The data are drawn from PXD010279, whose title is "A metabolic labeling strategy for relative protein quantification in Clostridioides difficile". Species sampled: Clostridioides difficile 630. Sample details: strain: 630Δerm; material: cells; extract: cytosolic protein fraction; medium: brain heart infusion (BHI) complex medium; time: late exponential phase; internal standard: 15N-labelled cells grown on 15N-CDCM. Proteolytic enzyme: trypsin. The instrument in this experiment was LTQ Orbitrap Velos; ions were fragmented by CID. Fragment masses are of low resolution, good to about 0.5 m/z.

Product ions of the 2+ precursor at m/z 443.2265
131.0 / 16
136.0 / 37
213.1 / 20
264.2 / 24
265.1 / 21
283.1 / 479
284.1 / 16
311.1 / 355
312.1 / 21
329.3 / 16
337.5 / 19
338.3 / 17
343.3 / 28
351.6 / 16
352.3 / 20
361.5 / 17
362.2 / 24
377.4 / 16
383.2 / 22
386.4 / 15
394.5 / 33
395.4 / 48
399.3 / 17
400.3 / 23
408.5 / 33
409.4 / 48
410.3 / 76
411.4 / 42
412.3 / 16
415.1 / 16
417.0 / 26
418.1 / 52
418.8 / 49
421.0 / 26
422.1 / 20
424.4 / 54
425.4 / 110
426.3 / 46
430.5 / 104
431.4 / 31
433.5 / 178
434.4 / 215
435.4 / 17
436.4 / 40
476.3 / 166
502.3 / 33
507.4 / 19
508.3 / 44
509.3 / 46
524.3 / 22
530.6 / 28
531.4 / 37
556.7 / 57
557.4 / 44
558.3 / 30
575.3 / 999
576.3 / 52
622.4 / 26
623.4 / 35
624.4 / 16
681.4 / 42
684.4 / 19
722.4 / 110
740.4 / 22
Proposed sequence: YFVNTNK
Certainty: 95%
Modified residues: none; Chemical formula: C41H60N10O12; Calculated monoisotopic mass: 884.4392 Da; Matched intensity: 58%; Backbone bonds with an ion: 4 of 6; Protein: serine-type D-Ala-D-Ala carboxypeptidase (dacF1, Q182I4); Taxon: Clostridioides difficile; Observed mass: 884.438 Da; Order taken from the database: T5-K7
Ions assigned:
283.1: a2
311.1: b2
362.2: y3
410.3: b3
434.4: p-18^2
476.3: y4
524.3: b4
557.4: y5-18
575.3: y5
576.3: y5 isotope
722.4: y6